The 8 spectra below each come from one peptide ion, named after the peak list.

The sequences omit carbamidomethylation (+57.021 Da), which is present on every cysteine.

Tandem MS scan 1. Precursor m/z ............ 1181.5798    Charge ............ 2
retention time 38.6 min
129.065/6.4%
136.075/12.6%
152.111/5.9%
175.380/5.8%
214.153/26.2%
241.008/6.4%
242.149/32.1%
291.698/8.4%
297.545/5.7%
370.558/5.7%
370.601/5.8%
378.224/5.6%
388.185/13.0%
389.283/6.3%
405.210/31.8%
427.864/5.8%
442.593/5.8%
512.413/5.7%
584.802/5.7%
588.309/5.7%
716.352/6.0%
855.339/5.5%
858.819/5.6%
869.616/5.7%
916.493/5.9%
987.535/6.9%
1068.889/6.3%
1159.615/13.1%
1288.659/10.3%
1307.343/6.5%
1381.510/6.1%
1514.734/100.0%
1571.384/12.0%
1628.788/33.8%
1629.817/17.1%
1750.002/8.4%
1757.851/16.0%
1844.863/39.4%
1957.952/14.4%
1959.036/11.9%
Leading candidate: QIYLSENPEETAARVNQSALE (secure, 99%)
Monoisotopic mass: 2361.1448 Da
Ions assigned:
129.065/6.4% "?"
136.075/12.6% "imm(Y)"
152.111/5.9% "?"
175.380/5.8% "?"
214.153/26.2% "a2"
241.008/6.4% "?"
242.149/32.1% "b2"
291.698/8.4% "?"
297.545/5.7% "?"
370.558/5.7% "?"
370.601/5.8% "?"
378.224/5.6% "?"
388.185/13.0% "b3-NH3"
389.283/6.3% "?"
405.210/31.8% "b3"
427.864/5.8% "?"
442.593/5.8% "?"
512.413/5.7% "?"
584.802/5.7% "?"
588.309/5.7% "b5-NH3"
716.352/6.0% "b6-H2O"
855.339/5.5% "?"
858.819/5.6% "?"
869.616/5.7% "?"
916.493/5.9% "y8"
987.535/6.9% "y9"
1068.889/6.3% "?"
1159.615/13.1% "y11"
1288.659/10.3% "y12"
1307.343/6.5% "?"
1381.510/6.1% "?"
1514.734/100.0% "y14"
1571.384/12.0% "?"
1628.788/33.8% "y15"
1629.817/17.1% "?"
1750.002/8.4% "?"
1757.851/16.0% "y16"
1844.863/39.4% "y17"
1957.952/14.4% "y18"
1959.036/11.9% "?"

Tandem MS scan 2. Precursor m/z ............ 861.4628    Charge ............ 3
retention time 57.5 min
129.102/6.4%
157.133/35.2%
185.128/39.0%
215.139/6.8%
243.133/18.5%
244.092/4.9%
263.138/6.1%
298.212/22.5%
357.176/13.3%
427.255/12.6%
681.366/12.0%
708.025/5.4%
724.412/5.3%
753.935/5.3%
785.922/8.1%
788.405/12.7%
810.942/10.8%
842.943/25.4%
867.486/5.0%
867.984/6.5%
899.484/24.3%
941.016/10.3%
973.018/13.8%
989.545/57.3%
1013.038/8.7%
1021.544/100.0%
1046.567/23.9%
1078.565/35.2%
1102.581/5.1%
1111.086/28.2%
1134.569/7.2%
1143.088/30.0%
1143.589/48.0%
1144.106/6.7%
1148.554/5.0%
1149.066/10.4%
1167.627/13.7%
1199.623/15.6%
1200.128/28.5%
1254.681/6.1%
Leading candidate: AIIENPFLNGEVIRLDGAIRM[+15.9949]QP (probable, 90%)
Monoisotopic mass: 2581.3686 Da
Ions assigned:
129.102/6.4% "?"
157.133/35.2% "a2"
185.128/39.0% "b2"
215.139/6.8% "int IE-CO"
243.133/18.5% "int IE"
244.092/4.9% "int EN"
263.138/6.1% "?"
298.212/22.5% "b3"
357.176/13.3% "int IEN"
427.255/12.6% "b4"
681.366/12.0% "?"
708.025/5.4% "?"
724.412/5.3% "y7-CH4SO"
753.935/5.3% "?"
785.922/8.1% "y14(2+)"
788.405/12.7% "y7"
810.942/10.8% "y15-CH4SO(2+)"
842.943/25.4% "y15(2+)"
867.486/5.0% "y16-CH4SO(2+)"
867.984/6.5% "y16-CH4SO(2+) 13C"
899.484/24.3% "y16(2+)"
941.016/10.3% "y17-CH4SO(2+)"
973.018/13.8% "y17(2+)"
989.545/57.3% "y18-CH4SO(2+)"
1013.038/8.7% "y18-NH3(2+)"
1021.544/100.0% "y18(2+)"
1046.567/23.9% "y19-CH4SO(2+)"
1078.565/35.2% "y19(2+)"
1102.581/5.1% "?"
1111.086/28.2% "y20-CH4SO(2+)"
1134.569/7.2% "y20-NH3(2+)"
1143.088/30.0% "y20(2+)"
1143.589/48.0% "y20(2+) 13C"
1144.106/6.7% "?"
1148.554/5.0% "?"
1149.066/10.4% "?"
1167.627/13.7% "y21-CH4SO(2+)"
1199.623/15.6% "y21(2+)"
1200.128/28.5% "y21(2+) 13C"
1254.681/6.1% "?"

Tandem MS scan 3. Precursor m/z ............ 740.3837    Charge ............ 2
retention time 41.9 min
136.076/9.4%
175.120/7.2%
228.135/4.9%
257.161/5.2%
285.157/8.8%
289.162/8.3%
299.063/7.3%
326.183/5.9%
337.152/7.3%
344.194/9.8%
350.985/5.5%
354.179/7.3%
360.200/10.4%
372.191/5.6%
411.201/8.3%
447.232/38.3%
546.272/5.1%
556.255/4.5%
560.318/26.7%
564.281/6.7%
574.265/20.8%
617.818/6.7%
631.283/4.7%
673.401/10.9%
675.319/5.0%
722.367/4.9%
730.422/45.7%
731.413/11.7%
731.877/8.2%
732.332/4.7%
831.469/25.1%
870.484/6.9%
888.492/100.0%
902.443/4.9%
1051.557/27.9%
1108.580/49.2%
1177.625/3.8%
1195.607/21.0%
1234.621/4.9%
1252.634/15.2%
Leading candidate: GGLGSGYGTGLLSANR (secure, 99%)
Monoisotopic mass: 1478.7478 Da
Ions assigned:
136.076/9.4% "imm(Y)"
175.120/7.2% "y1"
228.135/4.9% "b3"
257.161/5.2% "a4"
285.157/8.8% "b4"
289.162/8.3% "y2"
299.063/7.3% "?"
326.183/5.9% "?"
337.152/7.3% "?"
344.194/9.8% "a5"
350.985/5.5% "?"
354.179/7.3% "b5-H2O"
360.200/10.4% "y3"
372.191/5.6% "b5"
411.201/8.3% "b6-H2O"
447.232/38.3% "y4"
546.272/5.1% "?"
556.255/4.5% "?"
560.318/26.7% "y5"
564.281/6.7% "?"
574.265/20.8% "b7-H2O"
617.818/6.7% "y13-H2O(2+)"
631.283/4.7% "b8-H2O"
673.401/10.9% "y6"
675.319/5.0% "?"
722.367/4.9% "?"
730.422/45.7% "y7"
731.413/11.7% "?"
731.877/8.2% "precursor-NH3(2+)"
732.332/4.7% "b9-H2O"
831.469/25.1% "y8"
870.484/6.9% "y9-H2O"
888.492/100.0% "y9"
902.443/4.9% "b11-H2O"
1051.557/27.9% "y10"
1108.580/49.2% "y11"
1177.625/3.8% "?"
1195.607/21.0% "y12"
1234.621/4.9% "y13-H2O"
1252.634/15.2% "y13"

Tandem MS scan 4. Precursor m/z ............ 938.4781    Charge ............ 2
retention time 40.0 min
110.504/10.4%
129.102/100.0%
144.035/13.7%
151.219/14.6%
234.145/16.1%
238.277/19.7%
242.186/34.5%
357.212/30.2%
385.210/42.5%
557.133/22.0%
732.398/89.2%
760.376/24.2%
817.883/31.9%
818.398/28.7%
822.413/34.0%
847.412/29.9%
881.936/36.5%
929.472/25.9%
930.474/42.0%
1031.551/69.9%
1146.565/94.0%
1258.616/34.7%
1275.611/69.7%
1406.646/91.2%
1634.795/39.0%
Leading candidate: IKDIMEDAIDNRLDSK (secure, 99%)
Monoisotopic mass: 1874.9408 Da
Ions assigned:
110.504/10.4% "?"
129.102/100.0% "y1-H2O"
144.035/13.7% "?"
151.219/14.6% "?"
234.145/16.1% "y2"
238.277/19.7% "?"
242.186/34.5% "b2"
357.212/30.2% "b3"
385.210/42.5% "?"
557.133/22.0% "?"
732.398/89.2% "y6"
760.376/24.2% "y13(2+)"
817.883/31.9% "y14(2+)"
818.398/28.7% "?"
822.413/34.0% "?"
847.412/29.9% "y7"
881.936/36.5% "y15(2+)"
929.472/25.9% "precursor-H2O(2+)"
930.474/42.0% "?"
1031.551/69.9% "y9"
1146.565/94.0% "y10"
1258.616/34.7% "b11"
1275.611/69.7% "y11"
1406.646/91.2% "y12"
1634.795/39.0% "y14"

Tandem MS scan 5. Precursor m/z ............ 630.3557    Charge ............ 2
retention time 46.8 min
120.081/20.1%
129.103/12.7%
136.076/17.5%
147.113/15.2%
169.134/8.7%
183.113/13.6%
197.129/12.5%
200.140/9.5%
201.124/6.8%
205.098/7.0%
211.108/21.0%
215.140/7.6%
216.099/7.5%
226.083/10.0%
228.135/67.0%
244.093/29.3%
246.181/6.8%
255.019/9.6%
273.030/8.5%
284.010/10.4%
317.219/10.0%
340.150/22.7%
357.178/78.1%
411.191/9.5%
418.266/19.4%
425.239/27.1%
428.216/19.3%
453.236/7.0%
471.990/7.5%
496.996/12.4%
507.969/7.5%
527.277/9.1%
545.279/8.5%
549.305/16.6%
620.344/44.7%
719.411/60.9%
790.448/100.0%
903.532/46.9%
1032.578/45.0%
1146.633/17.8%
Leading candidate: INELAVAMTAVK (secure, 99%)
Monoisotopic mass: 1258.6955 Da
Ions assigned:
120.081/20.1% "?"
129.103/12.7% "y1-H2O"
136.076/17.5% "?"
147.113/15.2% "y1"
169.134/8.7% "?"
183.113/13.6% "?"
197.129/12.5% "?"
200.140/9.5% "a2"
201.124/6.8% "?"
205.098/7.0% "?"
211.108/21.0% "b2-NH3"
215.140/7.6% "?"
216.099/7.5% "int NE-CO"
226.083/10.0% "int NE-H2O"
228.135/67.0% "b2"
244.093/29.3% "int NE"
246.181/6.8% "y2"
255.019/9.6% "?"
273.030/8.5% "?"
284.010/10.4% "?"
317.219/10.0% "y3"
340.150/22.7% "b3-NH3"
357.178/78.1% "b3"
411.191/9.5% "?"
418.266/19.4% "y4"
425.239/27.1% "?"
428.216/19.3% "int NELA"
453.236/7.0% "b4-NH3"
471.990/7.5% "?"
496.996/12.4% "?"
507.969/7.5% "?"
527.277/9.1% "?"
545.279/8.5% "?"
549.305/16.6% "y5"
620.344/44.7% "y6"
719.411/60.9% "y7"
790.448/100.0% "y8"
903.532/46.9% "y9"
1032.578/45.0% "y10"
1146.633/17.8% "y11"

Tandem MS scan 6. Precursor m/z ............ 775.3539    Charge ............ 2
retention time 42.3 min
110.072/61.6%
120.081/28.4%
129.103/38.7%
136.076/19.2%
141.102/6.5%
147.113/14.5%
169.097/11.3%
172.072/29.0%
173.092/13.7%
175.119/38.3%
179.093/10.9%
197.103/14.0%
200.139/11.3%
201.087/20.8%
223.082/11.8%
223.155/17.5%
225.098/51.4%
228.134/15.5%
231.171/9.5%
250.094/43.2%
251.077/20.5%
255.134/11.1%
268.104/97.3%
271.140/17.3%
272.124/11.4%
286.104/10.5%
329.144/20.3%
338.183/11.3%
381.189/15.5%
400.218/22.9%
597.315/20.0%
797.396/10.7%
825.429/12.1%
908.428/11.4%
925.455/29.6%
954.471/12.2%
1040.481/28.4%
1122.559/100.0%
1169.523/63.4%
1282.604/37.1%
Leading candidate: [+43.0058]-SHIEDQAEQFFR (secure, 99%)
Monoisotopic mass: 1548.6957 Da
Ions assigned:
110.072/61.6% "imm(H)"
120.081/28.4% "imm(F)"
129.103/38.7% "?"
136.076/19.2% "?"
141.102/6.5% "?"
147.113/14.5% "?"
169.097/11.3% "?"
172.072/29.0% "?"
173.092/13.7% "int AE-CO"
175.119/38.3% "y1"
179.093/10.9% "?"
197.103/14.0% "?"
200.139/11.3% "?"
201.087/20.8% "int AE"
223.082/11.8% "?"
223.155/17.5% "?"
225.098/51.4% "?"
228.134/15.5% "?"
231.171/9.5% "?"
250.094/43.2% "b2-H2O"
251.077/20.5% "?"
255.134/11.1% "?"
268.104/97.3% "b2"
271.140/17.3% "?"
272.124/11.4% "?"
286.104/10.5% "?"
329.144/20.3% "int QAE"
338.183/11.3% "?"
381.189/15.5% "b3"
400.218/22.9% "?"
597.315/20.0% "y4"
797.396/10.7% "y6"
825.429/12.1% "?"
908.428/11.4% "y7-NH3"
925.455/29.6% "y7"
954.471/12.2% "?"
1040.481/28.4% "y8"
1122.559/100.0% "?"
1169.523/63.4% "y9"
1282.604/37.1% "y10"

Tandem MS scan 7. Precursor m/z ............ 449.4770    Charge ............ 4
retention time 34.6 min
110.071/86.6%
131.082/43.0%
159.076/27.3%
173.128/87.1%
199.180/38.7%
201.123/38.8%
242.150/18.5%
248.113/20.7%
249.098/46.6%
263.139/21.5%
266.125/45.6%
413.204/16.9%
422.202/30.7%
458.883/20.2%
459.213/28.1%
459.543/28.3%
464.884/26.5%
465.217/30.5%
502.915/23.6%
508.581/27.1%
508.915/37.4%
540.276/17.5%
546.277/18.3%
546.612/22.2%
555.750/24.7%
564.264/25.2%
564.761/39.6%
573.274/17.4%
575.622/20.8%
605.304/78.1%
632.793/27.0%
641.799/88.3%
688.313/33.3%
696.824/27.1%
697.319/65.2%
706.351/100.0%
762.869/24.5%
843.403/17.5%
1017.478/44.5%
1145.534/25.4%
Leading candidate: ASLLQHQSSHTGERPF (secure, 99%)
Monoisotopic mass: 1793.8809 Da
Ions assigned:
110.071/86.6% "imm(H)"
131.082/43.0% "a2"
159.076/27.3% "b2"
173.128/87.1% "int SL-CO"
199.180/38.7% "?"
201.123/38.8% "int SL"
242.150/18.5% "int LQ"
248.113/20.7% "?"
249.098/46.6% "?"
263.139/21.5% "y2"
266.125/45.6% "int QH"
413.204/16.9% "y7-H2O(2+)"
422.202/30.7% "?"
458.883/20.2% "?"
459.213/28.1% "?"
459.543/28.3% "?"
464.884/26.5% "?"
465.217/30.5% "?"
502.915/23.6% "?"
508.581/27.1% "y13(3+)"
508.915/37.4% "y13(3+) 13C"
540.276/17.5% "?"
546.277/18.3% "y14(3+)"
546.612/22.2% "y14(3+) 13C"
555.750/24.7% "?"
564.264/25.2% "y10-H2O(2+)"
564.761/39.6% "y10-NH3(2+)"
573.274/17.4% "y10(2+)"
575.622/20.8% "?"
605.304/78.1% "y5"
632.793/27.0% "y11-H2O(2+)"
641.799/88.3% "y11(2+)"
688.313/33.3% "?"
696.824/27.1% "y12-H2O(2+)"
697.319/65.2% "y12-NH3(2+)"
706.351/100.0% "y6"
762.869/24.5% "?"
843.403/17.5% "y7"
1017.478/44.5% "y9"
1145.534/25.4% "y10"

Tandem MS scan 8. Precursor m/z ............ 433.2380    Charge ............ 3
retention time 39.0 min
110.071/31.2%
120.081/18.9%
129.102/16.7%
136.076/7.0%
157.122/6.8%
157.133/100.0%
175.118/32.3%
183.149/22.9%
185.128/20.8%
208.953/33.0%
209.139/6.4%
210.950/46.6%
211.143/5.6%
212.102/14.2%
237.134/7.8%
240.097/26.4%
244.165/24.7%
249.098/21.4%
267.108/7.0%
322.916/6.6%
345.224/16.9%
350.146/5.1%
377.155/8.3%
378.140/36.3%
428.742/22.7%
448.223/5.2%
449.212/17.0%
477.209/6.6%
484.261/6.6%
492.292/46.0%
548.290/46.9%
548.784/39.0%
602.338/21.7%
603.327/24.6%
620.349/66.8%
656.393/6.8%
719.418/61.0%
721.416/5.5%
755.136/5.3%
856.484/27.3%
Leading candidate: ALQEHVQFGIR (secure, 99%)
Monoisotopic mass: 1296.6939 Da
Ions assigned:
110.071/31.2% "imm(H)"
120.081/18.9% "imm(F)"
129.102/16.7% "?"
136.076/7.0% "?"
157.122/6.8% "?"
157.133/100.0% "a2"
175.118/32.3% "y1"
183.149/22.9% "?"
185.128/20.8% "b2"
208.953/33.0% "?"
209.139/6.4% "int HV-CO"
210.950/46.6% "?"
211.143/5.6% "?"
212.102/14.2% "?"
237.134/7.8% "int HV"
240.097/26.4% "?"
244.165/24.7% "?"
249.098/21.4% "int EH-H2O"
267.108/7.0% "int EH"
322.916/6.6% "?"
345.224/16.9% "y3"
350.146/5.1% "?"
377.155/8.3% "?"
378.140/36.3% "?"
428.742/22.7% "y7(2+)"
448.223/5.2% "?"
449.212/17.0% "?"
477.209/6.6% "?"
484.261/6.6% "y8-H2O(2+)"
492.292/46.0% "y4"
548.290/46.9% "y9-H2O(2+)"
548.784/39.0% "y9-NH3(2+)"
602.338/21.7% "?"
603.327/24.6% "y5-NH3"
620.349/66.8% "y5"
656.393/6.8% "?"
719.418/61.0% "y6"
721.416/5.5% "?"
755.136/5.3% "?"
856.484/27.3% "y7"

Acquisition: Sample from Homo sapiens. Fragmentation = HCD.